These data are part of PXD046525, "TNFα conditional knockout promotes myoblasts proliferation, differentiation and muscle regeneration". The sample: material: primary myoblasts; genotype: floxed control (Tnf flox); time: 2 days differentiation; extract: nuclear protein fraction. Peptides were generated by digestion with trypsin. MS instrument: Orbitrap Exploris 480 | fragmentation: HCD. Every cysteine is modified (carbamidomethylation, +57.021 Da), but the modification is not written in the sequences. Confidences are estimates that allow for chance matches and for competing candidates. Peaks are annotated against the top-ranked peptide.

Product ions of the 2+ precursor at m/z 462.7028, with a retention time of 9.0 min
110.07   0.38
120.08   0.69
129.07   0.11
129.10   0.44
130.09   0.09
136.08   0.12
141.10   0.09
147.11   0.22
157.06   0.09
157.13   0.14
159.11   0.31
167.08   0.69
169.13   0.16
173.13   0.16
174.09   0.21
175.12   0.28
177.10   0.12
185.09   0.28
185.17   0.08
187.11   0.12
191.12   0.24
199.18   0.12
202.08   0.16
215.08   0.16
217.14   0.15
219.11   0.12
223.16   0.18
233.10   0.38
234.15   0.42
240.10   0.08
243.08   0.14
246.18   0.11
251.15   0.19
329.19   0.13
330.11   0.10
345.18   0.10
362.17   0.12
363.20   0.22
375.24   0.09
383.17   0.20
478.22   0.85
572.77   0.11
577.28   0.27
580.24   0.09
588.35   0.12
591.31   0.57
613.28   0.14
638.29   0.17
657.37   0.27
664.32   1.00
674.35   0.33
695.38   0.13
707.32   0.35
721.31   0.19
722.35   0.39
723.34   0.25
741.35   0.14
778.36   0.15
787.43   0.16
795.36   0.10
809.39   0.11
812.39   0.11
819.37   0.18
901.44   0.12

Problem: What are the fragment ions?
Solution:
m/z 147.11: y1 +K
m/z 234.15: y2 +S
m/z 478.22: y4 +DE
m/z 577.28: y5 +V
m/z 664.32: y6 +S
m/z 795.36: y7 +M
m/z 129.10: y1-H2O
m/z 130.09: y1-NH3
m/z 345.18: y3-H2O
m/z 243.08: b2-H2O
m/z 330.11: b3-H2O
m/z 233.10: a2

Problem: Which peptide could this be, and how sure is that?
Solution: EMSVDESK (99%)